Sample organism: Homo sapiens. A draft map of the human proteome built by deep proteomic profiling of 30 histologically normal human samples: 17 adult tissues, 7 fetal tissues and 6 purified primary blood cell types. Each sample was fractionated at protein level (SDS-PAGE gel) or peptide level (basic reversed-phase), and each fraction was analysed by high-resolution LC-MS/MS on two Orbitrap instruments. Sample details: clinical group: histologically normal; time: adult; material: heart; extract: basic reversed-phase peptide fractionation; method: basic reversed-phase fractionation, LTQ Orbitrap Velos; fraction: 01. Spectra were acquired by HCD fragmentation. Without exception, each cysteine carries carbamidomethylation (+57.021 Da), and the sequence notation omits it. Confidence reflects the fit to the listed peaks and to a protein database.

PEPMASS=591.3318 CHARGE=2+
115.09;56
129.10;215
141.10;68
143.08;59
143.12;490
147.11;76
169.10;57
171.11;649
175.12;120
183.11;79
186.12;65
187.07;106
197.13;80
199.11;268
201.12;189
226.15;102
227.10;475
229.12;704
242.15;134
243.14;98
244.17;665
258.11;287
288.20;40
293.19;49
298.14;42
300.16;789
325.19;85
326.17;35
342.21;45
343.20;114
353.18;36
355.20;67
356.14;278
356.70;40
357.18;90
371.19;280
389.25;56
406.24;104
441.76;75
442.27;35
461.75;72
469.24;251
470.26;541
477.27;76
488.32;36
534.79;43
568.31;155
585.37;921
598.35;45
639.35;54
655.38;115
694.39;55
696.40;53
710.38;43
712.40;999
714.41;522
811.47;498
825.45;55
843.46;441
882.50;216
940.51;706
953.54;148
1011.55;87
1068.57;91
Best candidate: LDAAVGGKPEPK (near certain)
Share of listed intensity explained: 68%
Cleavages seen: 10 of 11
From protein: Titin (TTN, Q8WZ42)
Order taken from the database: P9-E10
Fragment ions: internal AA-CO = 115.09, y1-H2O = 129.10, internal AA = 143.08, internal AV-CO = 143.12, y1 = 147.11, internal AV = 171.11, internal GK = 186.12, internal DA = 187.07, internal PE-CO = 199.11, a2 = 201.12, y2-H2O = 226.15, internal PE = 227.10, b2 = 229.12, internal AAV = 242.15, internal GGK = 243.14, y2 = 244.17, internal DAA = 258.11, b3 = 300.16, internal VGGK = 342.21, a4 = 343.20, b4-H2O = 353.18, y3-H2O = 355.20, b8^2 = 356.70, internal DAAV = 357.18, b4 = 371.19, y8^2 = 406.24, y9^2 = 441.76, a5 = 442.27, b5 = 470.26, y10^2 = 477.27, y11^2 = 534.79, y5 = 598.35, y6 = 655.38, b8-H2O = 694.39, b8 = 712.40, y8 = 811.47, y9 = 882.50, y10 = 953.54, y11 = 1068.57